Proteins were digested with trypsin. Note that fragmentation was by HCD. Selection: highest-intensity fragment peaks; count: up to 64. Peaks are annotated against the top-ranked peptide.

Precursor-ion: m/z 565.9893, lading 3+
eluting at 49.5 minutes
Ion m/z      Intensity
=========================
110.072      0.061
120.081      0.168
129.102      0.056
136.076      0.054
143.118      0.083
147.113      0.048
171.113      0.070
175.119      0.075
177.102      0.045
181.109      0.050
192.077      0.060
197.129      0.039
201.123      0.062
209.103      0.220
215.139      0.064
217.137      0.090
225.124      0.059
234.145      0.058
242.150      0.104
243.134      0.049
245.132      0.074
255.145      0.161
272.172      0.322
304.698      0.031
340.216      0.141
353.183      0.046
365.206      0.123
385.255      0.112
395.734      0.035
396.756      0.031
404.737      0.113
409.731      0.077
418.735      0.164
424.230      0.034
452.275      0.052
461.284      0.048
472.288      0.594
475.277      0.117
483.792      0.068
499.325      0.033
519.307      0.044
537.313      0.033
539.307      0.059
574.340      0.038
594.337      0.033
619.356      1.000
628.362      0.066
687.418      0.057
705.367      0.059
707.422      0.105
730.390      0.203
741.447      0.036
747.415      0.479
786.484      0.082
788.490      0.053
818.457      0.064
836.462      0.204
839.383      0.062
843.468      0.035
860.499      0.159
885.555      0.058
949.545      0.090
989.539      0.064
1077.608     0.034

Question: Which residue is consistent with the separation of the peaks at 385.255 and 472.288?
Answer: Observed 87.033, residue mass 87.032, matched to serine (S).

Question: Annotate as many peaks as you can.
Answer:
110.072 → H immonium
120.081 → F immonium
143.118 → int(IG-CO)
171.113 → int(IG)
175.119 → y1
181.109 → a2
201.123 → int(SI)
209.103 → b2
215.139 → int(LE-CO)
225.124 → int(LE-H2O)
242.150 → int(LQ)
243.134 → int(LE)
255.145 → y2-NH3
272.172 → y2
365.206 → y6-H2O²⁺
385.255 → y3
409.731 → b8-H2O²⁺
418.735 → b8²⁺
424.230 → b4
472.288 → y4
475.277 → b9²⁺
519.307 → b5-H2O
537.313 → b5
539.307 → b10²⁺
594.337 → b6
619.356 → y5
628.362 → y11-NH3²⁺
707.422 → b7
730.390 → y6-NH3
747.415 → y6
818.457 → b8-H2O
836.462 → b8
843.468 → y7-NH3
860.499 → y7
949.545 → b9
989.539 → y8
1077.608 → b10

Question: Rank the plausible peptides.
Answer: AHKSIGLELQFSIPR
Reliability: near certain, 99%
Close rivals: none in contention

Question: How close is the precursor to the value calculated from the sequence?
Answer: Compared with the calculated m/z (565.9895), the error amounts to -0.4 ppm.

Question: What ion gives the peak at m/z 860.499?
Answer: You are looking at y7 at m/z 860.499, which corresponds to the last 7 residues (LQFSIPR), charge 1+.